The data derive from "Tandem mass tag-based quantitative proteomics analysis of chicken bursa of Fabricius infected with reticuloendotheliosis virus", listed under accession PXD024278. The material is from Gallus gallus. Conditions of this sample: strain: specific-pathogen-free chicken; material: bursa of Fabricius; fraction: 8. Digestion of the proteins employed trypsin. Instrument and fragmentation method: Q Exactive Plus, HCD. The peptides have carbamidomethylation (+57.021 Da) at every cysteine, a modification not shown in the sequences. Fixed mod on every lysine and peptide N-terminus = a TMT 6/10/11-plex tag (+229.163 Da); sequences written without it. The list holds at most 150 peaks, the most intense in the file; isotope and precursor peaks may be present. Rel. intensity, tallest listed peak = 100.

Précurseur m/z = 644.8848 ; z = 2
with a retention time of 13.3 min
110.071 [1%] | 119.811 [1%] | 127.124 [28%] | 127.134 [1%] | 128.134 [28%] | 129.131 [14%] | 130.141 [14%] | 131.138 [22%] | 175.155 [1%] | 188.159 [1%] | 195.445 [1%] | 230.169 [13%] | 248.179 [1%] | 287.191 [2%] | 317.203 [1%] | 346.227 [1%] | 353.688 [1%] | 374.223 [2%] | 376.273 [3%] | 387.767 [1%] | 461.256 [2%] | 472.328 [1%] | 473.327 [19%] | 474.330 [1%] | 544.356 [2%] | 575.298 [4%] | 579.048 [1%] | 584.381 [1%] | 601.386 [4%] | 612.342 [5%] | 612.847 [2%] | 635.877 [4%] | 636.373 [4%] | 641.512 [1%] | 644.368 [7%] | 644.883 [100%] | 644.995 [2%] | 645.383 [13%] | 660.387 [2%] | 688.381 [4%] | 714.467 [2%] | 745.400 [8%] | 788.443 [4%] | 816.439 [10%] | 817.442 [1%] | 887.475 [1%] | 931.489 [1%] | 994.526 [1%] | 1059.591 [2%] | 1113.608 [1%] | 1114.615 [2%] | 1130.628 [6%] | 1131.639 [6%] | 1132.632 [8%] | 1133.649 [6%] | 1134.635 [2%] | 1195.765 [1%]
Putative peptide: GSSNLGAPK
Reliability: confident, 99%
Theoretical neutral mass: 1287.7552 Da
Precursor mass error: -0.2 ppm
Matched intensity: 83%
Bonds covered: 8 of 8
Residues the ladder does not order: none
Fragment ions: reporter at 127.12; reporter at 127.13; reporter at 128.13; reporter at 129.13; reporter at 130.14; reporter at 131.14; cleaved tag at 230.17; b1 at 287.19; a2 at 346.23; b2 at 374.22; y1 at 376.27; b3 at 461.26; y2 at 473.33; y2 isotope at 474.33; y3 at 544.36; b4 at 575.30; y4 at 601.39; parent-H2O++ at 635.88; parent-NH3++ at 636.37; parent++ at 644.88; parent++ isotope at 645.38; a5 at 660.39; b5 at 688.38; y5 at 714.47; b6 at 745.40; a7 at 788.44; b7 at 816.44; b7 isotope at 817.44